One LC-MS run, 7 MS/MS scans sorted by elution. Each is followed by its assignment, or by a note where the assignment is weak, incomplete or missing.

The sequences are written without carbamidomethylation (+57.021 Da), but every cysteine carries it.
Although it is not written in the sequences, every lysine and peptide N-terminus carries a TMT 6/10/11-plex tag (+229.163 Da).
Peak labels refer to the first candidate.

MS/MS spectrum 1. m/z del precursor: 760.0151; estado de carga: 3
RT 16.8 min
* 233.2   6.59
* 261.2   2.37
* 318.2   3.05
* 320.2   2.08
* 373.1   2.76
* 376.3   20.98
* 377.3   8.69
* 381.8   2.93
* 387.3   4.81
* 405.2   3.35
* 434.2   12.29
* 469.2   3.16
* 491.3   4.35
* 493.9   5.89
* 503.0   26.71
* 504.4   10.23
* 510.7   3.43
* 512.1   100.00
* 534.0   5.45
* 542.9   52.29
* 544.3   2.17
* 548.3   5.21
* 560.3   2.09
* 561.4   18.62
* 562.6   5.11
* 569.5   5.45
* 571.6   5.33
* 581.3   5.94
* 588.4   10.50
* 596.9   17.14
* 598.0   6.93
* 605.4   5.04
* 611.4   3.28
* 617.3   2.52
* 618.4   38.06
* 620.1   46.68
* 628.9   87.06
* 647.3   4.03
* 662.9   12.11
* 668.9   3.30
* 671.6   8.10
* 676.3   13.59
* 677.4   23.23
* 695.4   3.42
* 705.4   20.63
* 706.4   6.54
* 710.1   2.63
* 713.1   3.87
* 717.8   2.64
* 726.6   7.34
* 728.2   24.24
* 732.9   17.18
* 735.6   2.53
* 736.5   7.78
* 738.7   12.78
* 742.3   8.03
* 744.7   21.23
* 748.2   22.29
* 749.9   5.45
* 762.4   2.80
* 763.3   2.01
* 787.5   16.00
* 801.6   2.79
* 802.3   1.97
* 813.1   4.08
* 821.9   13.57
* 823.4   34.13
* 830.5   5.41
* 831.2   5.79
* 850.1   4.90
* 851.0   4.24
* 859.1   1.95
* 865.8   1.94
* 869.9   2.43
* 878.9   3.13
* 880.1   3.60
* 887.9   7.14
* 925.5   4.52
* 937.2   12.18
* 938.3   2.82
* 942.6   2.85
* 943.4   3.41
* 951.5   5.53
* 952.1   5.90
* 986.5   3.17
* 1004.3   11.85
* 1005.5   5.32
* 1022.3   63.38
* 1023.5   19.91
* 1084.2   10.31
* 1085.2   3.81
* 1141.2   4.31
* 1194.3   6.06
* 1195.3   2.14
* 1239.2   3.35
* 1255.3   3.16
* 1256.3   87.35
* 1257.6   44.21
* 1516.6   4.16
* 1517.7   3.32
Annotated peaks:
  376.3 y1
  504.4 y2
  561.4 y3
  618.4 y4
  705.4 y5
  762.4 y6
  925.5 y7
  1022.3 y8
  512.1 y8(2+)
  569.5 y9(2+)
  951.5 y18(2+)
  434.2 b2
  491.3 b3
  548.3 b4
  605.4 b5
  676.3 b6
  542.9 b9(2+)
  1256.3 b11
  628.9 b11(2+)
  677.4 b12(2+)
  1516.6 b13
  787.5 b14(2+)
  887.9 b17(2+)
  620.1 b11-H2O(2+)
  821.9 b15-H2O(2+)
  706.4 y5+i
  1023.5 y8+i
  1517.7 b13+i
Assignment: M(+15.99)GGGGAM(+31.99)NMGDPYGSGGQK
ID confidence: possible, 45%
Next best: M(+15.99)GGGGAMNM(+31.99)GDPYGSGGQK (possible, 40%)
These differ only in where the modification sits.

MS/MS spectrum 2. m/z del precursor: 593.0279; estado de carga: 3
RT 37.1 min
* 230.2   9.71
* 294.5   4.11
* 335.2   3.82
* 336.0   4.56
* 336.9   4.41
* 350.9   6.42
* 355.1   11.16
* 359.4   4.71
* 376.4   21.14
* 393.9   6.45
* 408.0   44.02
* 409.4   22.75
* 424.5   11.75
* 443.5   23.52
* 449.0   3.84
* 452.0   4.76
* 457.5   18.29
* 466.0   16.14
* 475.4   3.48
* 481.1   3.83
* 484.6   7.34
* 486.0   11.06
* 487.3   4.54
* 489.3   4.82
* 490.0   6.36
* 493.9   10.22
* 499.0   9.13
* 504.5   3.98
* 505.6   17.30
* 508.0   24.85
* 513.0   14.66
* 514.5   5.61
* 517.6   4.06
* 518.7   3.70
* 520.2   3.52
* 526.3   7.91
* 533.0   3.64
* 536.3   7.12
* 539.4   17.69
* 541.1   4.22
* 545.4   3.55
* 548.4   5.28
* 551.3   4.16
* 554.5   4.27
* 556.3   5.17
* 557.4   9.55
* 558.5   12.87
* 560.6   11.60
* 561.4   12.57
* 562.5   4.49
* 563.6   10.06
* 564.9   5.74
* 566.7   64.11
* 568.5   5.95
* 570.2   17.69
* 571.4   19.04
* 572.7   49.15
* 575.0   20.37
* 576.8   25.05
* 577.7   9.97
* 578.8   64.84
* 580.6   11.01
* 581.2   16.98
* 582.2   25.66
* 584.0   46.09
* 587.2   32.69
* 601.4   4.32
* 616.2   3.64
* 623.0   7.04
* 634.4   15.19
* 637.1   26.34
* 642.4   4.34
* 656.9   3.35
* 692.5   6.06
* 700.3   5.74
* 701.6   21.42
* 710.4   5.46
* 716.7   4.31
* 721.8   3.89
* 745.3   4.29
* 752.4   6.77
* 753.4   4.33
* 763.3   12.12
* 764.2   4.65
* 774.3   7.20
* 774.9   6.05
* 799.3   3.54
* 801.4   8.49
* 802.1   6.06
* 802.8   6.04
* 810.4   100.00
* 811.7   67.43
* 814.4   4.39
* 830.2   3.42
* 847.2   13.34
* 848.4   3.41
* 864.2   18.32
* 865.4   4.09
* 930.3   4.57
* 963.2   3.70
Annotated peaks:
  376.4 y1
  634.4 y3
  763.3 y4
  864.2 y5
  539.4 y7(2+)
  814.4 b3
  408.0 b3(2+)
  457.5 b4(2+)
  508.0 b5(2+)
  572.7 b6(2+)
  637.1 b7(2+)
  701.6 b8(2+)
  499.0 b5-H2O(2+)
  563.6 b6-H2O(2+)
  764.2 y4+i
  865.4 y5+i
Assignment: KLNVTEQ(+0.98)EK
ID confidence: confident, 99%
Modifications: deamidation on Q7 | Bonds covered: 7 of 8 | Residues the ladder does not order: K1-L2

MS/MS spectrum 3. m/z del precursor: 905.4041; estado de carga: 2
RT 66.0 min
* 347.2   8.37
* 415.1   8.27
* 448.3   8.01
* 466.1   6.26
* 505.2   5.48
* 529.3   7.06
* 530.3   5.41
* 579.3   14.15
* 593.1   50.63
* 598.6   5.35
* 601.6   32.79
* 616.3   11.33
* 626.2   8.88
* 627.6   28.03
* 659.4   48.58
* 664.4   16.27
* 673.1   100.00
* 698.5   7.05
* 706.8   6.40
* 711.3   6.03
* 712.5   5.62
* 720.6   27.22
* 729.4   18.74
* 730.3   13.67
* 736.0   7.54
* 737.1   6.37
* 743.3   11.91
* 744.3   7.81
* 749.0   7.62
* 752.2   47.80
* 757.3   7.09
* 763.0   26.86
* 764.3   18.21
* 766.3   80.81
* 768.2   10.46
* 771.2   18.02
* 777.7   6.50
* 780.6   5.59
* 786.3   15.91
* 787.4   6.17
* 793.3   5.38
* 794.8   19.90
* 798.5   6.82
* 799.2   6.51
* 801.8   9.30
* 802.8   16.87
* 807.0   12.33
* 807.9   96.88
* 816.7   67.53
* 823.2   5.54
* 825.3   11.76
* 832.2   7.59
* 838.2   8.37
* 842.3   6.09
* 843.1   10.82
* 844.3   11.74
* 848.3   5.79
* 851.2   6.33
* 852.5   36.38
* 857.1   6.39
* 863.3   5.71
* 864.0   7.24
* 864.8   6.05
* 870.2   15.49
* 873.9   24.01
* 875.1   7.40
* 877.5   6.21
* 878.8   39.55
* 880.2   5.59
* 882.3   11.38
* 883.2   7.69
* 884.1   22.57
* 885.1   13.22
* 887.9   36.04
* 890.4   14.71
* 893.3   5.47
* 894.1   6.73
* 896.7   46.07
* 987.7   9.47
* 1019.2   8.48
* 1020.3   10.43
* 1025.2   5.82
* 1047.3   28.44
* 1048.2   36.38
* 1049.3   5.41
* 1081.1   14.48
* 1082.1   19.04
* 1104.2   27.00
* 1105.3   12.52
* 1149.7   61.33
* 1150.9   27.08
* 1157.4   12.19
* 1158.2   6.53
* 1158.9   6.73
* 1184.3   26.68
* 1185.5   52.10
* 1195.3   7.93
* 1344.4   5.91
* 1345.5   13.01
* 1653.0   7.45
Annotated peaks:
  466.1 y3
  626.2 y4
  763.0 y5
  1081.1 y9
  415.1 b2
  616.3 b4
  729.4 b5
  786.3 b6
  843.1 b7
  1047.3 b9
  1184.3 b10
  1344.4 b11
  711.3 b5-H2O
  768.2 b6-H2O
  825.3 b7-H2O
  882.3 b8-H2O
  896.7 precursor-H2O(2+)
  787.4 b6+i
Assignment: NANSLGGGFHCWTC
ID confidence: confident, 99%
Modifications: only the fixed ones | Bonds covered: 8 of 13 | Cleavage: one end was not made by the enzyme | Residues the ladder does not order: N1-A2, N3-S4, G8-F9, W12-C14

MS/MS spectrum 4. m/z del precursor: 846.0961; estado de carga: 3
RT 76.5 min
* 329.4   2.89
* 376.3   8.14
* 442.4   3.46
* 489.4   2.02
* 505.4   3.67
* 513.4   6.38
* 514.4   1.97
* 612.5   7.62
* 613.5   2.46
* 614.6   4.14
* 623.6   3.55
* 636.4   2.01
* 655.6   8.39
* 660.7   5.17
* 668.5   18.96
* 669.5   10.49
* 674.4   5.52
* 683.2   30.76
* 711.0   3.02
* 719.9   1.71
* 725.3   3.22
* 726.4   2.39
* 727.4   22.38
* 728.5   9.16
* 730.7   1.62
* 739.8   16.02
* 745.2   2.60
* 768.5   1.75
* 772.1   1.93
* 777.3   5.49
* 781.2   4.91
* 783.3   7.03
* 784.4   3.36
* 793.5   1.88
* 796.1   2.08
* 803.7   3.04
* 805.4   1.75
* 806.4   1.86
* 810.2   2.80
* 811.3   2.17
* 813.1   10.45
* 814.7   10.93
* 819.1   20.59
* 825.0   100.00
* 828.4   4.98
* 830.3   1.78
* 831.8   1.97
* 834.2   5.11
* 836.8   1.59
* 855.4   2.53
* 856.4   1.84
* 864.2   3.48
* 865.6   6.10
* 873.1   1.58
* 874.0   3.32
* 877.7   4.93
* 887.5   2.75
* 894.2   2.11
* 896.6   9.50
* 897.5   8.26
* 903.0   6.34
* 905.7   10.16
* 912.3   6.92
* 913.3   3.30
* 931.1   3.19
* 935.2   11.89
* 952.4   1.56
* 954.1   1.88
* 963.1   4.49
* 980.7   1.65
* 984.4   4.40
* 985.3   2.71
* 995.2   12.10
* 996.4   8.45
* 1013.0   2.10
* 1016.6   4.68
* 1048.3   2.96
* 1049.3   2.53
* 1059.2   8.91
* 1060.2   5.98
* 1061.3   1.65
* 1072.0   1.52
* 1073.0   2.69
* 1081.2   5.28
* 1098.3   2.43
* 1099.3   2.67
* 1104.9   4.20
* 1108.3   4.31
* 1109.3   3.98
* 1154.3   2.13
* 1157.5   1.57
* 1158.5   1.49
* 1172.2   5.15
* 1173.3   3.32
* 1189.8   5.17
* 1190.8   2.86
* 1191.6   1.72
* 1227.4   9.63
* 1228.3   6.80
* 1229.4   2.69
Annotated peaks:
  376.3 y1
  505.4 y2
  668.5 y3
  783.3 y4
  1059.2 y6
  655.6 y8(2+)
  905.7 y12(2+)
  963.1 y13(2+)
  329.4 b1
  442.4 b2
  513.4 b3
  612.5 b4
  727.4 b5
  855.4 b6
  683.2 b10(2+)
  739.8 b11(2+)
  813.1 b12(2+)
  935.2 b14(2+)
  896.6 y12-H2O(2+)
  514.4 b3+i
  613.5 b4+i
  669.5 y3+i
  728.5 b5+i
  784.4 y4+i
  1060.2 y6+i
Assignment: VLAVN(+0.98)QENEHLM(+15.99)EDYEK
ID confidence: probable, 85%
Next best: VLAVNQ(+0.98)ENEHLM(+15.99)EDYEK (unlikely, 5%); VLAVNQEN(+0.98)EHLM(+15.99)EDYEK (unlikely, 5%)
These differ only in where the modification sits.
Modifications: deamidation on N5 and oxidation on M12 | Bonds covered: 14 of 16 | Residues the ladder does not order: E7-E9

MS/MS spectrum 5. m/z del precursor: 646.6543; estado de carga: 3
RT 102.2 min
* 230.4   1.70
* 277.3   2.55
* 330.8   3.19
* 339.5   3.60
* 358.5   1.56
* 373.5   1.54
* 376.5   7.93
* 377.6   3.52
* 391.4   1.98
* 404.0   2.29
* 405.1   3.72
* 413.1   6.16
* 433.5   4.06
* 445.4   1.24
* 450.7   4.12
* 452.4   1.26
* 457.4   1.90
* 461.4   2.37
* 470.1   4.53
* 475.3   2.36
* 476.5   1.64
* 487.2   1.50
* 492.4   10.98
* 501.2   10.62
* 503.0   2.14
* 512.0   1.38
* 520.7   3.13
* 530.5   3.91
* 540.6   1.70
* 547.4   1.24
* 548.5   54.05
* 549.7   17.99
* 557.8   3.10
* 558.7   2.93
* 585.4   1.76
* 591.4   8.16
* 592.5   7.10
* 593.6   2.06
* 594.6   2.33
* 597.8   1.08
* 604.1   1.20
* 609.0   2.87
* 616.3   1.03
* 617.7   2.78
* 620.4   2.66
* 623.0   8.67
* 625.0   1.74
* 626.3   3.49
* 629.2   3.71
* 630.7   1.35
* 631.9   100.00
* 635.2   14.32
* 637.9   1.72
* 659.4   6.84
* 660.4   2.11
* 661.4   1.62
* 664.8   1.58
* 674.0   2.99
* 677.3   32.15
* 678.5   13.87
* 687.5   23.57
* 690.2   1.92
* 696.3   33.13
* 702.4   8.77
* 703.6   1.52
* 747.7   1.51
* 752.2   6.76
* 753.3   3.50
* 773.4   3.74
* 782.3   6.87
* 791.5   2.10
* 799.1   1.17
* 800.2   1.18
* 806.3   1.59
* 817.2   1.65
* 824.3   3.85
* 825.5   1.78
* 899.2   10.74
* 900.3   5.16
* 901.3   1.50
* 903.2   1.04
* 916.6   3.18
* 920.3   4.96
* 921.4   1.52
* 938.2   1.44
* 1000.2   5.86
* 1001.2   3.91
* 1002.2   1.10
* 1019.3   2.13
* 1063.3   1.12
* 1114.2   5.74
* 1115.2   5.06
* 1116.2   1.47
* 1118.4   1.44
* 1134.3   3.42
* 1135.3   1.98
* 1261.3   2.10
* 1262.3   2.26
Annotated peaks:
  548.5 y3
  677.3 y4
  824.3 y5
  674.0 y9(2+)
  752.2 b4
  899.2 b5
  501.2 b6(2+)
  557.8 b7(2+)
  696.3 b9(2+)
  659.4 y4-H2O
  660.4 y4-H2O+i
  678.5 y4+i
  825.5 y5+i
  900.3 b5+i
Assignment: QSFCFTNFEN(+0.98)GK
ID confidence: probable, 95%
Modifications: deamidation on N10 | Bonds covered: 7 of 11 | Residues the ladder does not order: Q1-F3, N10-K12

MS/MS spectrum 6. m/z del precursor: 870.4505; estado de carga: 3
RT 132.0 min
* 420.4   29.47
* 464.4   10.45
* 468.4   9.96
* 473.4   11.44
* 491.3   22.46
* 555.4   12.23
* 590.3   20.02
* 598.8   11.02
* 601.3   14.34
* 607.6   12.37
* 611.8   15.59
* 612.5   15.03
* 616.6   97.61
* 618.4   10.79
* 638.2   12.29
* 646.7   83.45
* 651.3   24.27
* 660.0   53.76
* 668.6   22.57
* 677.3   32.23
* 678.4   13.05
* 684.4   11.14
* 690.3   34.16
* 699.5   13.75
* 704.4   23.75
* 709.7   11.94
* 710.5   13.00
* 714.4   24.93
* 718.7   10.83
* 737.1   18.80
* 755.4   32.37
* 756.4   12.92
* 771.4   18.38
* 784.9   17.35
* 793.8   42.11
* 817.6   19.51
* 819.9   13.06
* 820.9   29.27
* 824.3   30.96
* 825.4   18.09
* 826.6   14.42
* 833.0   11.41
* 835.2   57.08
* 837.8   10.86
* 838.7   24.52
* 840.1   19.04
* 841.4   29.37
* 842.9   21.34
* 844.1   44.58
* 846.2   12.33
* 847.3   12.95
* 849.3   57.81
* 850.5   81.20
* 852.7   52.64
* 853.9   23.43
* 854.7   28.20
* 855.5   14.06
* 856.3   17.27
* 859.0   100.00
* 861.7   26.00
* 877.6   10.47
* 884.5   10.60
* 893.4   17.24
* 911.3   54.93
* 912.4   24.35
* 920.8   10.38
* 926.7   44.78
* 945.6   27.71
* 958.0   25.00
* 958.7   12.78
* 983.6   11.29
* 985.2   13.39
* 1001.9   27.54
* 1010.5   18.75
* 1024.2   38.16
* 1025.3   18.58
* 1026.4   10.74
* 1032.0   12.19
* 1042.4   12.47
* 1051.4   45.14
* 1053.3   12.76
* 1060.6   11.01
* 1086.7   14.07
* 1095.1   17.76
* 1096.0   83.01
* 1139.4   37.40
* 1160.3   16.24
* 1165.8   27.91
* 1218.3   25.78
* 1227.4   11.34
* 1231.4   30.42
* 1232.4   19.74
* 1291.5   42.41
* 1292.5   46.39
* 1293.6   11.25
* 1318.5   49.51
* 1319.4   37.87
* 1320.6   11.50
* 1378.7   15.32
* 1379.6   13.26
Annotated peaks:
  677.3 y7
  824.3 y8
  911.3 y9
  1291.5 y13
  646.7 y13(2+)
  690.3 y14(2+)
  833.0 y17(2+)
  1231.4 b11
  1318.5 b12
  660.0 b12(2+)
  793.8 b15(2+)
  893.4 b17(2+)
  1010.5 b19(2+)
  1096.0 b21(2+)
  1139.4 b22(2+)
  678.4 y7+i
  825.4 y8+i
  912.4 y9+i
  1232.4 b11+i
  1319.4 b12+i
Assignment: AGDQLGSSSQASPGLLSFSVASASR
ID confidence: confident, 99%
Modifications: only the fixed ones | Bonds covered: 10 of 24 | Residues the ladder does not order: A1-S8, S9-A11, P13-L15, V20-A21, A23-R25

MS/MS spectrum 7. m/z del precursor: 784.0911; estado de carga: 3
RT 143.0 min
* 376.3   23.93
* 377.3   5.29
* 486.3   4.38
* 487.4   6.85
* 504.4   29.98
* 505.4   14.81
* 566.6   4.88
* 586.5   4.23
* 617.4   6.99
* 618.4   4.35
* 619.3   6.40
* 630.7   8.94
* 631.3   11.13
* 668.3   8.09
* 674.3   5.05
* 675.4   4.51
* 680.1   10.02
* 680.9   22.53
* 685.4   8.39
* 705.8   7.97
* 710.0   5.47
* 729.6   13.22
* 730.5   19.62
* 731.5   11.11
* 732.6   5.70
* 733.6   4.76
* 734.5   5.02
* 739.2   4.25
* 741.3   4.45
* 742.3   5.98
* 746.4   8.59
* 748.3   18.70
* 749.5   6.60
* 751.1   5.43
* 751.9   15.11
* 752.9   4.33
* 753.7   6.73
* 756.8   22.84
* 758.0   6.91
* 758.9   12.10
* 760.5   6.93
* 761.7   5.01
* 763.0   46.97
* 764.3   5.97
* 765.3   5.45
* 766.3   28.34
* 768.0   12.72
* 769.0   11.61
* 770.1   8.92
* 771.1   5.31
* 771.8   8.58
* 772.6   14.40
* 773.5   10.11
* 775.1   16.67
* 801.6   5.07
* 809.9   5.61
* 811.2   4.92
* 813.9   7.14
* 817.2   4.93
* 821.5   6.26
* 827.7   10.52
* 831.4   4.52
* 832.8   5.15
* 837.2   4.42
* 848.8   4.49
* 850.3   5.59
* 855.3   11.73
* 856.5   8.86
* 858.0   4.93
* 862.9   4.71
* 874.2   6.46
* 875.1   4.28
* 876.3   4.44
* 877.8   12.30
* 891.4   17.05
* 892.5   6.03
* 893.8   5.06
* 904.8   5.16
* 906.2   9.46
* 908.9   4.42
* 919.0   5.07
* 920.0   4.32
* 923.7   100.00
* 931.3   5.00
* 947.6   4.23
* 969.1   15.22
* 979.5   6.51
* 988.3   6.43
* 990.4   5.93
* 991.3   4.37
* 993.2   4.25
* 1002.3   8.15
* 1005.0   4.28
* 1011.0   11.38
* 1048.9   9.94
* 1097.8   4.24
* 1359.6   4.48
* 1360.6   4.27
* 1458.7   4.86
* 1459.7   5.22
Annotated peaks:
  376.3 y1
  504.4 y2
  617.4 y3
  731.5 y4
  748.3 y10(2+)
  586.5 b4
  685.4 b5
  1458.7 b12
  809.9 b13(2+)
  923.7 b15(2+)
  486.3 y2-H2O
  487.4 y2-NH3
  377.3 y1+i
  732.6 y4+i
  1459.7 b12+i
Assignment: GIADVGLM(+15.99)EEVVCNIQK isolated at M+1
ID confidence: confident, 99%
Modifications: oxidation on M8 | Bonds covered: 8 of 16 | Residues the ladder does not order: G1-D4, G6-L7, M8-V12

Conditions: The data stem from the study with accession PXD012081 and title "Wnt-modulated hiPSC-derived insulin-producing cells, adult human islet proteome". The sample was prepared from Homo sapiens. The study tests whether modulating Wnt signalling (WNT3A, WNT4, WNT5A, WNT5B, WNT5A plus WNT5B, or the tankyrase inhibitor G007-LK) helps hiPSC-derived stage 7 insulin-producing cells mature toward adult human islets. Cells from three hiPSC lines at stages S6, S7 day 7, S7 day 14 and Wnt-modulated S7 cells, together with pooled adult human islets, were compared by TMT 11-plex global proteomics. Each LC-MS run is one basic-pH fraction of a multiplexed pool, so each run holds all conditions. Recorded for this sample: run type: fraction series; material: hiPSC-derived pancreatic endocrine cells and adult pancreatic islets (mixed in TMT pool); extract: basic pH reversed-phase peptide fraction. Digestion enzyme: trypsin. How were the spectra acquired? On Orbitrap Fusion, using CID. Low-resolution MS/MS; allow 0.5 m/z on fragment masses.